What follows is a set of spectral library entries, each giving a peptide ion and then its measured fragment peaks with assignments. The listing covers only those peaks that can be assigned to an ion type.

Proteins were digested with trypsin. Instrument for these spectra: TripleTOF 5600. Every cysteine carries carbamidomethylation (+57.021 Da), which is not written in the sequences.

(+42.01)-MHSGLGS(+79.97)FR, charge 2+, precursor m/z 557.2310
	110.071 / 72 = immonium H
	146.062 / 6 = a1
	175.120 / 19 = y1
	225.098 / 10 = internal HS
	311.121 / 42 = b2
	322.187 / 12 = y2
	398.147 / 18 = b3
	421.722 / 28 = y8-98^2+
	448.228 / 14 = y4-98
	508.243 / 87 = precursor-98^2+
	618.336 / 41 = y6-98
	705.365 / 100 = y7-98
	716.319 / 5 = y6
	803.348 / 3 = y7
	842.430 / 6 = y8-98
	940.393 / 2 = y8
ID confidence: 99%

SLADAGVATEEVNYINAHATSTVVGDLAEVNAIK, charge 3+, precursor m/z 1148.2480
	201.123 / 2 = b2
	387.194 / 3 = b4
	440.216 / 4 = b5-18
	445.278 / 8 = y4
	458.222 / 3 = b5
	497.230 / 5 = b6-18
	515.244 / 4 = b6
	544.353 / 3 = y5
	596.315 / 6 = b7-18
	614.314 / 17 = b7
	667.334 / 2 = b8-18
	673.386 / 4 = y6
	685.351 / 11 = b8
	744.437 / 3 = y7
	786.402 / 4 = b9
	857.518 / 2 = y8
	897.424 / 2 = b10-18
	919.454 / 3 = b18-18^2+
	1012.052 / 3 = y20^2+
	1029.562 / 12 = y10
	1128.644 / 6 = y11
	1142.265 / 4 = precursor-18^3+
	1143.546 / 5 = b12
	1207.605 / 3 = b24^2+
	1328.739 / 3 = y13
	1329.194 / 4 = y25^2+
	1420.663 / 2 = b14
	1464.769 / 3 = y28^2+
	1493.263 / 6 = y29^2+
	1648.812 / 3 = b33^2+
	1724.932 / 2 = y17
	1910.005 / 5 = y19
	2528.321 / 5 = y24
	2758.402 / 14 = y26
	2829.436 / 24 = y27
	3442.747 / 100 = precursor
ID confidence: 99%

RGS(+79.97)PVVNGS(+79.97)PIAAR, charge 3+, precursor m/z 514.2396
	112.086 / 9 = immonium R-17
	158.093 / 9 = y1-17
	175.118 / 20 = y1
	197.102 / 8 = b2-17
	214.129 / 44 = b2
	229.129 / 9 = y2-17
	246.156 / 9 = y2
	283.151 / 88 = b3-98
	300.165 / 11 = y3-17
	317.193 / 49 = y3
	380.205 / 18 = b4-98
	381.128 / 20 = b3
	430.277 / 43 = y4
	479.271 / 30 = b5-98
	527.330 / 70 = y5
	549.253 / 42 = a5
	577.249 / 100 = b5
	578.342 / 17 = b6-98
	596.350 / 10 = y6-98
	648.318 / 12 = a6
	653.371 / 54 = y7-98
	676.316 / 32 = b6
	692.381 / 8 = b7-98
	767.416 / 71 = y8-98
	790.365 / 9 = b7
	865.387 / 10 = y8
	866.483 / 16 = y9-98
	916.409 / 13 = b9-98
ID confidence: 99%

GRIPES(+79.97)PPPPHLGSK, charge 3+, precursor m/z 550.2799
	110.072 / 12 = immonium H
	197.102 / 13 = b2-17
	214.129 / 36 = b2
	223.156 / 6 = internal HL-28
	235.119 / 30 = internal PH
	251.151 / 9 = internal HL
	291.163 / 15 = y3
	299.220 / 17 = a3
	311.177 / 4 = y6-17^2+
	311.669 / 4 = b6-98^2+
	327.213 / 46 = b3
	332.172 / 5 = internal PPH
	404.248 / 19 = y4
	416.736 / 7 = y8^2+
	424.270 / 6 = b4
	445.254 / 9 = internal PPHL
	523.292 / 6 = y5-18
	525.313 / 11 = a5
	541.309 / 27 = y5
	553.312 / 10 = b5
	620.349 / 7 = y6-18
	622.331 / 72 = b6-98
	638.364 / 51 = y6
	717.406 / 11 = y7-18
	719.385 / 17 = b7-98
	735.415 / 100 = y7
	814.443 / 6 = y8-18
	816.437 / 17 = b8-98
	832.466 / 50 = y8
	929.513 / 11 = y9
	1648.823 / 44 = precursor
ID confidence: 99%

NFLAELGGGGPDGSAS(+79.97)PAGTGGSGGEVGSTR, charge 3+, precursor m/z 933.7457
	120.082 / 20 = immonium F
	234.122 / 16 = a2
	262.122 / 24 = b2
	363.204 / 11 = y3
	375.205 / 83 = b3
	420.219 / 44 = y4
	429.214 / 12 = b4-17
	446.239 / 31 = b4
	519.289 / 39 = y5
	557.266 / 10 = b5-18
	561.262 / 23 = y13^2+
	575.278 / 62 = b5
	645.306 / 32 = y15^2+
	648.337 / 11 = y6
	671.340 / 22 = b6-17
	688.367 / 53 = b6
	705.358 / 17 = y7
	728.354 / 13 = b7-17
	728.801 / 14 = y16^2+
	762.375 / 85 = y8
	802.407 / 15 = b8
	836.358 / 15 = y19^2+
	849.414 / 33 = y9
	906.429 / 53 = y10
	916.448 / 24 = b10
	921.926 / 7 = y22-98^2+
	963.453 / 94 = y11
	1007.445 / 31 = y25-98^2+
	1064.487 / 46 = y12
	1121.505 / 83 = y13
	1128.521 / 21 = b12
	1185.557 / 11 = b13
	1192.545 / 17 = y14
	1272.587 / 11 = b14
	1289.614 / 26 = y15
	1325.596 / 10 = b15-18
	1343.621 / 23 = b15
	1412.649 / 37 = b16-98
	1429.680 / 18 = y17-98
	1510.607 / 10 = b16
	1678.712 / 14 = b18
	2093.863 / 21 = y25-18
	2111.876 / 33 = y25
	2224.938 / 17 = y26
	2327.028 / 13 = y28-98
	2354.006 / 15 = y27
	2799.216 / 100 = precursor
ID confidence: 95%